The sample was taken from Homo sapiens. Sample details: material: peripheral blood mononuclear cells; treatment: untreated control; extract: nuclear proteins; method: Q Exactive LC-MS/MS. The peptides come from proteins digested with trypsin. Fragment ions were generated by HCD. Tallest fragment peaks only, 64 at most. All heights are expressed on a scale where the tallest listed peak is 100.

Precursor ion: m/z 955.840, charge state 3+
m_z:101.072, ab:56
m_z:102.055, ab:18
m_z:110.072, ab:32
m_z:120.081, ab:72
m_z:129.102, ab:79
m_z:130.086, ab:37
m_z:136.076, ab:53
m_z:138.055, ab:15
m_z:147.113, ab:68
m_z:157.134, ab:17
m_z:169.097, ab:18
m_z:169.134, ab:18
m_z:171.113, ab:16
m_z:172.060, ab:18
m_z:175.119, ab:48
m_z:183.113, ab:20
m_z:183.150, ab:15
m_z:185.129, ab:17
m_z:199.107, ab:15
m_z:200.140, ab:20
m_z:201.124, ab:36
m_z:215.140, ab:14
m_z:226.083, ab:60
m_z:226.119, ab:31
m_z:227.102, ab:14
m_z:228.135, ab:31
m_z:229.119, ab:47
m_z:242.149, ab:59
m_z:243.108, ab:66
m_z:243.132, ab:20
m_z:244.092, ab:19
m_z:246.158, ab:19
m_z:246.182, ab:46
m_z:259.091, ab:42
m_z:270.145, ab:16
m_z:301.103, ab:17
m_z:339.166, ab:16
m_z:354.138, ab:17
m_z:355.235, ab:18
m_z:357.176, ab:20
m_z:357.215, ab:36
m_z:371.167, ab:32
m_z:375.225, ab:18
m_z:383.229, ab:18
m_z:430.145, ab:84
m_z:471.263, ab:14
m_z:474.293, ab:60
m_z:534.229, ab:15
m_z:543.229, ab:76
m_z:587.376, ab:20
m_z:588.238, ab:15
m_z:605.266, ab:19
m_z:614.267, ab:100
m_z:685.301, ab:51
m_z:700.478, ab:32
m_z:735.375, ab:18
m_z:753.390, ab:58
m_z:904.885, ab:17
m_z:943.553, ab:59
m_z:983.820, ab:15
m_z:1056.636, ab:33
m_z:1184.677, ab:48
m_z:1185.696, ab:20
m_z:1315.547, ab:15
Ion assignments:
ion	m/z
y1-18	129.102
y1	147.113
b2	243.108
b2-17	226.083
y4	474.293
internal-GAI	242.149
y8	943.553
b7	753.390
a1	101.072
y11	1184.677
y2	246.182
y1-17	130.086
y3-18	357.215
y9	1056.636
b3	371.167
internal-QVE	357.176
y5	587.376
internal-IIQ	355.235
y3	375.225
E immonium	102.055
internal-PTAI	383.229
b7-18	735.375
b3-17	354.138
internal-QVE-18	339.166
internal-PTA	270.145
Rank 1: QNQPTAIIQVEDQNTGAIENIIVEVK isolated at M+1, high
Bond coverage: 11 of 25
Species: Homo sapiens